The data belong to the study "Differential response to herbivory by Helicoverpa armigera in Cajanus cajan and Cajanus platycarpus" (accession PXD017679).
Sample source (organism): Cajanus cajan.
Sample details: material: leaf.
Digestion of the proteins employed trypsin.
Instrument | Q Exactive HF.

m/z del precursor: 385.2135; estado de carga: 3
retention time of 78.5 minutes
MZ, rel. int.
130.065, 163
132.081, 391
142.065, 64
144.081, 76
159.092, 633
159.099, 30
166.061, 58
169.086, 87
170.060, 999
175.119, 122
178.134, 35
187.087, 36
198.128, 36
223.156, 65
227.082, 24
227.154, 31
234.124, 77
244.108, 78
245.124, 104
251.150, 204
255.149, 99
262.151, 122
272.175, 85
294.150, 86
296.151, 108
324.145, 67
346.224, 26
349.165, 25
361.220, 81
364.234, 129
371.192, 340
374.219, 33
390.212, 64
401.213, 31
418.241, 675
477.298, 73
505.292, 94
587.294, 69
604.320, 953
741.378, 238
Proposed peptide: WILHWGVSR (near certain, 99%)
Modifications: none; Calculated mass: 1152.6192 Da; Error: -0.5 ppm; Matched intensity: 62%; Bond coverage: 6 of 8; Species: Cajanus cajan; Observed mass: 1152.619 Da; Residues whose order the peaks leave open: W1-L3
Peak assignments: 175.12 y1, 262.15 y2, 361.22 y3, 418.24 y4, 604.32 y5, 741.38 y6, 371.19 y6(2+), 245.12 y2-NH3, 401.21 y4-NH3, 587.29 y5-NH3, 294.15 y5-NH3(2+), 272.18 a2, 223.16 int. LH-CO, 244.11 int. WG, 251.15 int. LH, 296.15 int. HW-CO, 324.15 int. HW, 364.23 int. ILH, 159.09 Imm-W